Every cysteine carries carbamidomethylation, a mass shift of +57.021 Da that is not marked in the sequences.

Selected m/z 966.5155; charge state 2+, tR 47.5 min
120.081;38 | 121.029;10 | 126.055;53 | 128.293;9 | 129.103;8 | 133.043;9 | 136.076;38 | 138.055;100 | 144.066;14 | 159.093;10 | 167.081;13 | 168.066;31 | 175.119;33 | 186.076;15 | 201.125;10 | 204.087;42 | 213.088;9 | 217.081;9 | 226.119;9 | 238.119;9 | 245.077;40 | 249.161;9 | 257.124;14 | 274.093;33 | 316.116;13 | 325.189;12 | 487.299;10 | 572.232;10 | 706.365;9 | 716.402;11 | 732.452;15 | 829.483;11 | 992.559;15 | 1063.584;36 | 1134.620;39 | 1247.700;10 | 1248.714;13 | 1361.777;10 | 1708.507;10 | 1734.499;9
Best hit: DEAANALLAAYITQAGLAR, secure, 99%
Modifications: none
Elemental formula: C84H138N24O28
Precursor mass error: +2.7 ppm
Bond coverage: 11 of 18
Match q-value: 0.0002
Observed mass: 1931.016 Da
Order not fixed by the main ion series: D1-E2, A4-A6, T13-Q14, A15-A18
Fragment ions: 136.076 is imm. Y; 175.119 is y1; 217.081 is a2; 245.077 is b2; 257.124 is int. AAN; 316.116 is b3; 487.299 is y5; 572.232 is b6; 716.402 is y7; 829.483 is y8; 992.559 is y9; 1063.584 is y10; 1134.620 is y11; 1247.700 is y12; 1248.714 is y12 13C

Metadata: Proteins were cut into peptides with trypsin. Instrument: Q Exactive (fragmentation by HCD).